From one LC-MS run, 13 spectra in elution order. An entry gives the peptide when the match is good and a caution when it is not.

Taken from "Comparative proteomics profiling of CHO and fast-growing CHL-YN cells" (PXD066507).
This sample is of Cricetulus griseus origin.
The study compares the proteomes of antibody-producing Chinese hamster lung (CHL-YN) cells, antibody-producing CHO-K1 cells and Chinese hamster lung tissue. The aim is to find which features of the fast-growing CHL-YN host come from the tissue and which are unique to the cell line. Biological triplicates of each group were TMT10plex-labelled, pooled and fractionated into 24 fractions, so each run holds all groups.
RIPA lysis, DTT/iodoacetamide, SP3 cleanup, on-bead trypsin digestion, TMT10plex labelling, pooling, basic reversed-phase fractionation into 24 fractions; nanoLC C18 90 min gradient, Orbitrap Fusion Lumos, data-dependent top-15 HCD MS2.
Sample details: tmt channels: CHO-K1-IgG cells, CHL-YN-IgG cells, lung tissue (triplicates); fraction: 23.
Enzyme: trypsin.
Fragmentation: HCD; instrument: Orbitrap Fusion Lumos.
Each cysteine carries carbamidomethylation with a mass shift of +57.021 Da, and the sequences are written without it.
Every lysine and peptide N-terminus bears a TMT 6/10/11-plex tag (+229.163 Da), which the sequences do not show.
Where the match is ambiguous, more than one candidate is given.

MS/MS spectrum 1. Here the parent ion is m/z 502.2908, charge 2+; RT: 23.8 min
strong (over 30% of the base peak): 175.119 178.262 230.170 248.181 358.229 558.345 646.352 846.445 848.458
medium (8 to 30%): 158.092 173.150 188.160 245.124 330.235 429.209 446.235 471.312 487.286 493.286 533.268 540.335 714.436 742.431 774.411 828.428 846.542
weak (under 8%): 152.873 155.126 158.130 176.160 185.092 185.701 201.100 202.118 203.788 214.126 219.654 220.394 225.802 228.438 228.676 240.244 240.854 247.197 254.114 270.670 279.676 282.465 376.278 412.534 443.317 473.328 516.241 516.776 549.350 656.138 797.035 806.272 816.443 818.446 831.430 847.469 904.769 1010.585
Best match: QISPSSR, probability 50% or QLSPSSR, probability 25%
Leucine and isoleucine cannot be told apart here.
Fragment ions for the leading candidate: y1-NH3 158.092, y1 175.119, cleaved tag 230.170, y2-NH3 245.124, a1 330.235, b1 358.229, y4-NH3 429.209, a2 443.317, y4 446.235, b2 471.312, prec-H2O^2+ 493.286, y5-NH3 516.241, y5 533.268, b3-H2O 540.335, b3 558.345, y6 646.352, a5 714.436, b5 742.431

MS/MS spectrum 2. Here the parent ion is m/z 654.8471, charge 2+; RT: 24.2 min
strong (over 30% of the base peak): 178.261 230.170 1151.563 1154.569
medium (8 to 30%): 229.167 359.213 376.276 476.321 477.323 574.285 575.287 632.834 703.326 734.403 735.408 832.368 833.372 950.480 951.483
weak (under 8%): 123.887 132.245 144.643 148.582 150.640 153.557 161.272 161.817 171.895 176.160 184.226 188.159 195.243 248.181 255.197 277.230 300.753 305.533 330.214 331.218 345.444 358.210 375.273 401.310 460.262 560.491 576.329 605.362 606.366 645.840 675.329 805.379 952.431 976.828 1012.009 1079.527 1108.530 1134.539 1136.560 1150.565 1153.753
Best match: SPCEETK, probability 50%
Fragment ions: cleaved tag 230.170, y1 376.276, y2 477.323, b3 574.285, y3 606.366, prec-H2O^2+ 645.840, a4 675.329, b4 703.326, y4 735.408, b5 832.368, b5 13C 833.372

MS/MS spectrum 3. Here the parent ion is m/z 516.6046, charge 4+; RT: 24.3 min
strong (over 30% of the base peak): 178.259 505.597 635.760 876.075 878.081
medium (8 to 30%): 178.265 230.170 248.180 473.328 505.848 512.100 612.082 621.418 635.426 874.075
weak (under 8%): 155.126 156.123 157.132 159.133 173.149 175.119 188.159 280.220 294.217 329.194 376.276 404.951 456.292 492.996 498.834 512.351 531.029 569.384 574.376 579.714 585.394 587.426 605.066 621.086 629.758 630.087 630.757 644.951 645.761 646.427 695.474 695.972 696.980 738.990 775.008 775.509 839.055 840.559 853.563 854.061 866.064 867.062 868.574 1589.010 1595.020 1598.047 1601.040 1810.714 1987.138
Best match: none found

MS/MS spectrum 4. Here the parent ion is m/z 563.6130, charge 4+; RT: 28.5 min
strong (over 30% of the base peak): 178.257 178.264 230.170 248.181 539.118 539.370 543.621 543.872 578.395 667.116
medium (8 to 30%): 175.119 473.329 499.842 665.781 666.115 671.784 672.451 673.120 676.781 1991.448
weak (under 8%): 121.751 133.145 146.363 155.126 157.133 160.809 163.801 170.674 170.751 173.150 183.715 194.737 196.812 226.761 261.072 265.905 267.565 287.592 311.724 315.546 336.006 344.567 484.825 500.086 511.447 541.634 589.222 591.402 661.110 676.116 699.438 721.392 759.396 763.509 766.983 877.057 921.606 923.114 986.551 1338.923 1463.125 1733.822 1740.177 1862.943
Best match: not identified

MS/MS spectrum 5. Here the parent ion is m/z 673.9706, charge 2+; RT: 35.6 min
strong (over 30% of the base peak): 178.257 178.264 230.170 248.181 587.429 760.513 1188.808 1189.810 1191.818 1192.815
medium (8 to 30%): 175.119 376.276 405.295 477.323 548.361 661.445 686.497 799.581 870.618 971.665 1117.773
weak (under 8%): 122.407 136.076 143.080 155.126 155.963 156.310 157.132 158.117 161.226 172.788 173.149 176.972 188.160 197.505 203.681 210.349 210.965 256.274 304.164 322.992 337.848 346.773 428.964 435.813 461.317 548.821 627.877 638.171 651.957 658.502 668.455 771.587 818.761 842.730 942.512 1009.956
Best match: unassigned

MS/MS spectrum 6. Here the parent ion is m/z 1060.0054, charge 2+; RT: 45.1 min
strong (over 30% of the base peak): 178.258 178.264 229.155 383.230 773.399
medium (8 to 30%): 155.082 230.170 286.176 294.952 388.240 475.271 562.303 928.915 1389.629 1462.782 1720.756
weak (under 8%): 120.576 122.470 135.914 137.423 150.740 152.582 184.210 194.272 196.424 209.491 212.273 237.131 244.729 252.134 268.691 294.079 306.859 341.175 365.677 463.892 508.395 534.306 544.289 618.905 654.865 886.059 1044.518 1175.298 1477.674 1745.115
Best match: no peptide assigned

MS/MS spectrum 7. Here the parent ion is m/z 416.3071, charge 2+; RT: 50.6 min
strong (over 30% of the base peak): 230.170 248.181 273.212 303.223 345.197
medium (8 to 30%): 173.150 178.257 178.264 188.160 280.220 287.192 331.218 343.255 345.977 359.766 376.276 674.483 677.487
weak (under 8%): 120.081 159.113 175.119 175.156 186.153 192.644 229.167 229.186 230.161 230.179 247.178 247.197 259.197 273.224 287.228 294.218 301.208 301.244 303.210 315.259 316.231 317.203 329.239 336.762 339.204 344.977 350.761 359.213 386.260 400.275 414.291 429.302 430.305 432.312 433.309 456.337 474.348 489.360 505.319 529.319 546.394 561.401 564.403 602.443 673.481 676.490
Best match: no confident match

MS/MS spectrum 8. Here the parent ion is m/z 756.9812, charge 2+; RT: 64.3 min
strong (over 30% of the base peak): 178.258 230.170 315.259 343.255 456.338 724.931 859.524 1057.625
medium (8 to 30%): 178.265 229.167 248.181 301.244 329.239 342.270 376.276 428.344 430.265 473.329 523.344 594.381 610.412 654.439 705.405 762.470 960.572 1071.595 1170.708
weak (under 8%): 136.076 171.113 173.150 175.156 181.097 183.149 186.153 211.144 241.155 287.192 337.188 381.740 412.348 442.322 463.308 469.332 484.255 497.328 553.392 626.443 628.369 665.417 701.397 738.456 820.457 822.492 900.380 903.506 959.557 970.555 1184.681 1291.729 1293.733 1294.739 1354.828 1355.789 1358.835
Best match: ILPTPPAAFK, probability 99%
Protein: Inositol hexakisphosphate and diphosphoinositol-pentakisphosphate kinase (Ppip5k2, A0A8C2LI77) | Residues: 1188-1197 | Order not shown by the fragments: none
Fragment ions: int. LP-CO 183.149, int. LP 211.144, cleaved tag 230.170, a1 315.259, int. PPAA 337.188, b1 343.255, y1 376.276, y5^2+ 381.740, a2 428.344, y6^2+ 430.265, b2 456.338, int. PPAAF 484.255, y2 523.344, b3 553.392, y3 594.381, a4 626.443, b4 654.439, y4 665.417, y5 762.470, y6 859.524, y7 960.572, y8 1057.625, y9 1170.708

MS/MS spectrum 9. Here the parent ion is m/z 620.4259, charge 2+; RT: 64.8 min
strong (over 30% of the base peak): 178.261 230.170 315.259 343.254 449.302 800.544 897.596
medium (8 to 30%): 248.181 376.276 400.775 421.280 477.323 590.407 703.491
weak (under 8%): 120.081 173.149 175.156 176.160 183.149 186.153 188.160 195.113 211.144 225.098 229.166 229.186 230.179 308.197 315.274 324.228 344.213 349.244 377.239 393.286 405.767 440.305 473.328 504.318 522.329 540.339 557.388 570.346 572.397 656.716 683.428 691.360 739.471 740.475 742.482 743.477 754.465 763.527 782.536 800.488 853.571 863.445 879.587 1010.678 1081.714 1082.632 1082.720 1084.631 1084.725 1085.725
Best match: LPPLLTK, probability 95%
Order not shown by the fragments: none
Fragment ions: int. PL-CO 183.149, int. PP 195.113, int. PL 211.144, cleaved tag 230.170, int. PPL 308.197, a1 315.259, int. PLL 324.228, b1 343.254, y1 376.276, y5^2+ 400.775, int. PPLL 421.280, b2 440.305, y6^2+ 449.302, y2 477.323, int. PPLLT 522.329, y3-H2O 572.397, y3 590.407, y4 703.491, b5 763.527, y5-H2O 782.536, y5 800.544, y6-H2O 879.587, y6 897.596

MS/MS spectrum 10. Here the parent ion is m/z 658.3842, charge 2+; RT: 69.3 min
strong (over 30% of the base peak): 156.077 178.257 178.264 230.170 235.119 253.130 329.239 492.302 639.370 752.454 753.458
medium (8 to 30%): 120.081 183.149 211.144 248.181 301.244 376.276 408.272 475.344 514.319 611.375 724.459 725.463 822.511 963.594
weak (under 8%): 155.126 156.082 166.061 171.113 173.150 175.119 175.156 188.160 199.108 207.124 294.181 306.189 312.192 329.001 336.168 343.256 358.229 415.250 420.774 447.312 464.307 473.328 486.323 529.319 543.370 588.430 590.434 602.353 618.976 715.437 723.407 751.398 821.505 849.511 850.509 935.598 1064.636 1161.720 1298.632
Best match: no reliable match

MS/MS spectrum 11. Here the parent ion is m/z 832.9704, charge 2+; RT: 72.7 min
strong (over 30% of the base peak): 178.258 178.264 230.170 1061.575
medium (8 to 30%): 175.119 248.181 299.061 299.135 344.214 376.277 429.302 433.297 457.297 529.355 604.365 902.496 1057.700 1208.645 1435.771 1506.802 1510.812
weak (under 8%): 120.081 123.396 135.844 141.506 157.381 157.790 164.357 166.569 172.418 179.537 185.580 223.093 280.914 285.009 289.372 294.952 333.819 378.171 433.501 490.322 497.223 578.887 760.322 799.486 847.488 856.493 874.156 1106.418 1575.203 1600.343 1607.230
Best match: NIFPSNLVSAAFR, probability 80%
Fragment ions: imm. F 120.081, y1 175.119, cleaved tag 230.170, int. PSN 299.135, b1 344.214, a2 429.302, b2 457.297, b3 604.365, b6 902.496, y10 1061.575, y11 1208.645

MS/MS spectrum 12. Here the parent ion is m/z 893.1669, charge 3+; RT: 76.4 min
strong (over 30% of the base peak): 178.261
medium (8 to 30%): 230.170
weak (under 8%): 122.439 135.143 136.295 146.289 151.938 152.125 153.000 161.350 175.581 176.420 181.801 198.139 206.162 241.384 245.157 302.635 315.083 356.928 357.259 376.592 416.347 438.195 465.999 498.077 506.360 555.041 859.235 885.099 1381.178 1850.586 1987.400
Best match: no peptide assigned

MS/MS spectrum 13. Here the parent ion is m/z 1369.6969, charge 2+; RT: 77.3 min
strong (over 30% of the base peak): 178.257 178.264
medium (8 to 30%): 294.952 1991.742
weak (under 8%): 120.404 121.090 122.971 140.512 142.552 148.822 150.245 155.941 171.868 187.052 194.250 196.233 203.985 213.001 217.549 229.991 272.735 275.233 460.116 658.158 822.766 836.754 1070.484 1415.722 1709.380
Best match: no reliable match